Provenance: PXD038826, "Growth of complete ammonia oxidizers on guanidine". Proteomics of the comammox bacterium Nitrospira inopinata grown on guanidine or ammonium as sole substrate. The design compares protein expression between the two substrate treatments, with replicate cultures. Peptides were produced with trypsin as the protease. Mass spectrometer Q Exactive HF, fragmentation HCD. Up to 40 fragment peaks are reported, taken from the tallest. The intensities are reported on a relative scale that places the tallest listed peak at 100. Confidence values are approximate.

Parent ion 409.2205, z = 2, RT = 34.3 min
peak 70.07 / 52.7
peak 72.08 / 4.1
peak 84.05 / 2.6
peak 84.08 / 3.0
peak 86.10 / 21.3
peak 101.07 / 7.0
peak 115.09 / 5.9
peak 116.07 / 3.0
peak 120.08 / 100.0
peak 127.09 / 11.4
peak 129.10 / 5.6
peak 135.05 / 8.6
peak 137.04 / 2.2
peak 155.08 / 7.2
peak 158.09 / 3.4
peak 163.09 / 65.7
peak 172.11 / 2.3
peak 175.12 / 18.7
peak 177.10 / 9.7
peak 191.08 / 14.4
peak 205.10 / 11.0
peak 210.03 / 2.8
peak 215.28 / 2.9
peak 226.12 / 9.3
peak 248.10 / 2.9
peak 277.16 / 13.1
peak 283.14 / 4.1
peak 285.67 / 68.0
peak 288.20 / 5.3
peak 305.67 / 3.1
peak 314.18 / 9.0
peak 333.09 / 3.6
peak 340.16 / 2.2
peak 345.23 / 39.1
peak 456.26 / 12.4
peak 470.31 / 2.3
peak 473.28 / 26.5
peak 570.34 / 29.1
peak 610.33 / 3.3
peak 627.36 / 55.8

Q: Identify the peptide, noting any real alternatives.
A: (+43.01)-FGPQGIR
Est. probability: 0.90
Competing matches: nothing close

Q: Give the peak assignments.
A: 175.12 = y1, 288.20 = y2, 345.23 = y3, 473.28 = y4, 570.34 = y5, 285.67 = y5++, 627.36 = y6, 314.18 = y6++, 191.08 = b1, 248.10 = b2, 158.09 = y1-NH3, 456.26 = y4-NH3, 277.16 = y5-NH3++, 610.33 = y6-NH3, 305.67 = y6-NH3++, 163.09 = a1, 127.09 = internal GP-CO, 155.08 = internal GP, 226.12 = internal PQ, 283.14 = internal GPQ, 340.16 = internal GPQG, 70.07 = Imm-P, 84.05 = Imm-Q-NH3, 86.10 = Imm-L/I, 101.07 = Imm-Q, 120.08 = Imm-F